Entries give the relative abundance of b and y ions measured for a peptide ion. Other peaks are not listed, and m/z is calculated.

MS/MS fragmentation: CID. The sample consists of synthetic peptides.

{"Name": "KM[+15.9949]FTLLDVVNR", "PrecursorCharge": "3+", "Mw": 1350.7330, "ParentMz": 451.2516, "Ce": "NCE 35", "peakList": {"175.12": [12, "y1"], "194.62": [3, "y3²⁺"], "212.11": [1, "b3²⁺"], "244.15": [13, "y4²⁺"], "262.63": [2, "b4²⁺"], "276.14": [4, "b2"], "289.16": [31, "y2"], "301.67": [25, "y5²⁺"], "319.17": [4, "b5²⁺"], "358.21": [25, "y6²⁺"], "375.71": [59, "b6²⁺"], "388.23": [100, "y3"], "414.75": [6, "y7²⁺"], "423.21": [37, "b3"], "433.23": [76, "b7²⁺"], "465.27": [2, "y8²⁺"], "482.76": [72, "b8²⁺"], "487.30": [24, "y4"], "524.25": [7, "b4"], "532.30": [34, "b9²⁺"], "538.81": [5, "y9²⁺"], "589.32": [6, "b10²⁺"], "602.33": [52, "y5"], "612.33": [14, "y10²⁺"], "637.34": [29, "b5"], "715.41": [3, "y6"], "750.42": [18, "b6"], "865.45": [16, "b7"], "964.52": [2, "b8"]}}

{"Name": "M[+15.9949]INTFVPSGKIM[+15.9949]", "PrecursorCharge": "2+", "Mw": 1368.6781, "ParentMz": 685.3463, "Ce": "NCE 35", "peakList": {"261.13": [2, "b2"], "279.14": [3, "y2"], "375.17": [3, "b3"], "464.25": [2, "y4"], "476.22": [4, "b4"], "498.27": [2, "y9²⁺"], "546.28": [2, "b10²⁺"], "551.29": [2, "y5"], "555.29": [3, "y10²⁺"], "602.82": [4, "b11²⁺"], "611.83": [4, "y11²⁺"], "623.29": [13, "b5"], "648.34": [100, "y6"], "722.35": [36, "b6"], "747.41": [20, "y7"], "819.41": [1, "b7"], "894.48": [7, "y8"], "995.52": [4, "y9"], "1091.56": [5, "b10"], "1109.57": [8, "y10"], "1204.64": [3, "b11"]}}

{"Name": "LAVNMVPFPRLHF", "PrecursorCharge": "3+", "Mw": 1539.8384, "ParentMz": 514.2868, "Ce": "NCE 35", "peakList": {"185.13": [12, "b2"], "457.26": [24, "y7²⁺"], "506.79": [6, "y8²⁺"], "572.33": [6, "y4"], "629.33": [24, "y10²⁺"], "678.87": [100, "y11²⁺"], "688.39": [6, "b12²⁺"], "714.38": [24, "y12²⁺"], "913.50": [12, "y7"]}}

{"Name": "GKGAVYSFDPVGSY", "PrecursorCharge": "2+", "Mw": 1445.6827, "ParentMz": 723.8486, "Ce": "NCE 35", "peakList": {"269.11": [10, "y2"], "314.18": [8, "b4"], "326.13": [17, "y3"], "332.18": [5, "b7²⁺"], "413.25": [31, "b5"], "425.20": [3, "y4"], "511.75": [2, "b10²⁺"], "522.26": [93, "y5"], "561.28": [7, "b11²⁺"], "576.31": [69, "b6"], "589.80": [8, "b12²⁺"], "633.31": [78, "b13²⁺"], "637.28": [51, "y6"], "663.35": [22, "b7"], "695.34": [16, "y13²⁺"], "784.35": [14, "y7"], "810.41": [43, "b8"], "871.38": [51, "y8"], "925.44": [95, "b9"], "1022.49": [6, "b10"], "1034.45": [54, "y9"], "1121.56": [100, "b11"], "1133.52": [9, "y10"], "1178.58": [29, "b12"], "1204.55": [2, "y11"], "1261.57": [4, "y12"], "1265.62": [7, "b13"]}}

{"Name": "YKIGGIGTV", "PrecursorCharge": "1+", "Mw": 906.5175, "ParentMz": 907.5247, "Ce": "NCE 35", "peakList": {"292.17": [6, "b2"], "389.24": [1, "y4"], "405.25": [8, "b3"], "446.26": [3, "y5"], "462.27": [7, "b4"], "503.28": [10, "y6"], "519.29": [21, "b5"], "616.37": [27, "y7"], "632.38": [100, "b6"], "689.40": [29, "b7"], "744.46": [8, "y8"], "790.45": [66, "b8"]}}

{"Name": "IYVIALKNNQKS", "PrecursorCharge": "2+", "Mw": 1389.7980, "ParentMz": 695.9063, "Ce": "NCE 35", "peakList": {"234.14": [6, "y2"], "277.15": [83, "b2"], "362.20": [3, "y3"], "376.22": [75, "b3"], "401.27": [4, "b7²⁺"], "451.76": [13, "y8²⁺"], "458.29": [17, "b8²⁺"], "476.25": [9, "y4"], "489.31": [20, "b4"], "508.30": [36, "y9²⁺"], "515.31": [14, "b9²⁺"], "557.83": [100, "y10²⁺"], "560.34": [65, "b5"], "579.34": [9, "b10²⁺"], "590.29": [55, "y5"], "639.36": [64, "y11²⁺"], "643.39": [36, "b11²⁺"], "673.43": [68, "b6"], "718.38": [59, "y6"], "801.52": [6, "b7"], "831.47": [72, "y7"], "902.51": [100, "y8"], "915.57": [10, "b8"], "1015.59": [72, "y9"], "1029.61": [14, "b9"], "1114.66": [26, "y10"], "1157.67": [58, "b10"], "1277.72": [3, "y11"]}}

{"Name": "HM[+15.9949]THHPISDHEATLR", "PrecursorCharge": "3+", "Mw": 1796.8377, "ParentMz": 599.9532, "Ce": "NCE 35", "peakList": {"175.12": [5, "y1"], "285.10": [8, "b2"], "330.64": [11, "b5²⁺"], "363.70": [16, "y6²⁺"], "379.16": [3, "b6²⁺"], "386.15": [3, "b3"], "389.25": [8, "y3"], "435.71": [13, "b7²⁺"], "460.29": [13, "y4"], "464.73": [11, "y8²⁺"], "479.22": [5, "b8²⁺"], "521.27": [8, "y9²⁺"], "523.21": [13, "b4"], "536.74": [21, "b9²⁺"], "569.80": [100, "y10²⁺"], "589.33": [11, "y5"], "638.33": [21, "y11²⁺"], "660.27": [32, "b5"], "669.79": [11, "b11²⁺"], "706.86": [8, "y12²⁺"], "726.39": [29, "y6"], "757.32": [37, "b6"], "812.37": [3, "b14²⁺"], "830.90": [32, "y14²⁺"], "841.42": [8, "y7"], "928.45": [29, "y8"], "1041.53": [5, "y9"], "1072.46": [3, "b9"], "1138.59": [18, "y10"]}}

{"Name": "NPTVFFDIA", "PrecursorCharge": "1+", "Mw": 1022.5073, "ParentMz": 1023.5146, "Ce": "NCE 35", "peakList": {"412.22": [4, "b4"], "559.29": [8, "b5"], "612.30": [6, "y5"], "706.36": [8, "b6"], "711.37": [9, "y6"], "812.42": [2, "y7"], "821.38": [50, "b7"], "909.47": [6, "y8"], "934.47": [100, "b8"]}}